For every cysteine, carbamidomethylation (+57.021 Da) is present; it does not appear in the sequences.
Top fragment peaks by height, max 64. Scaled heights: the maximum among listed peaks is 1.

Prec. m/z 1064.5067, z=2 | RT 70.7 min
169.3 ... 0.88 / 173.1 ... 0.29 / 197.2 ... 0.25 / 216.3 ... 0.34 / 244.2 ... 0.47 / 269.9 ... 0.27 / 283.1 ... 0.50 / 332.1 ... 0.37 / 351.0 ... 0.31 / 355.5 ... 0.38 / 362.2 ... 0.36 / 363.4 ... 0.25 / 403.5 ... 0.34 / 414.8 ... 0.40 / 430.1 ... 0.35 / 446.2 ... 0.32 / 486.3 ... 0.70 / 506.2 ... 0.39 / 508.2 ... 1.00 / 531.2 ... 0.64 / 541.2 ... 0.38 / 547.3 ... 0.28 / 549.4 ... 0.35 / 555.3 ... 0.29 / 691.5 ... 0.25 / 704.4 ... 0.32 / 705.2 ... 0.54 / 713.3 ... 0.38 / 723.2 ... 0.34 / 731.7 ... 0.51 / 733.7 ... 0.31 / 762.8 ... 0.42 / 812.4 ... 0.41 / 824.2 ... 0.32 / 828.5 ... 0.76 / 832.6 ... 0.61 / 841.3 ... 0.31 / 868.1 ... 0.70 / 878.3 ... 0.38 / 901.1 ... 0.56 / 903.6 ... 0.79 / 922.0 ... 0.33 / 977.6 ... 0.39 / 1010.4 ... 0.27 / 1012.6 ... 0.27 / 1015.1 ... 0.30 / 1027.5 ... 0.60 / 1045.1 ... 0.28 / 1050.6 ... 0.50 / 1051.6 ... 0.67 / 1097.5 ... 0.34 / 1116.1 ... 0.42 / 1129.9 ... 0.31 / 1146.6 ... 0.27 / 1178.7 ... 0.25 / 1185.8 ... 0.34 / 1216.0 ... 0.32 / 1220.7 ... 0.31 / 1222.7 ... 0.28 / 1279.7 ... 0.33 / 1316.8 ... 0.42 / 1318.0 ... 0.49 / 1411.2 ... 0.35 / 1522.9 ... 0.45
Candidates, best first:
1. VYTDGAGM(ox)PGIFAVQQDASGK (90%)
Chemical formula: C92H142N24O32S | Calculated monoisotopic mass: 2126.9943 Da | Explained intensity: 15% | Bond coverage: 8 of 20 | Protein: Ketol-acid reductoisomerase (NADP(+)) (ilvC, Q9RU74) | Position in protein: 141-161 | Taxon: Deinococcus radiodurans | Precursor neutral mass: 2126.999 Da
Fragment matches: 903.6 y9 | 832.6 y8 | 1050.6 y10 | 1318.0 y13 | 362.2 y4 | 733.7 y7 | 1220.7 y12 | 1015.1 y20(2+) | 1146.6 y11-17

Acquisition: The protein sample was treated with trypsin for digestion. For these spectra the fragmentation method was HCD. Expect fragment mass errors of up to 0.5 m/z.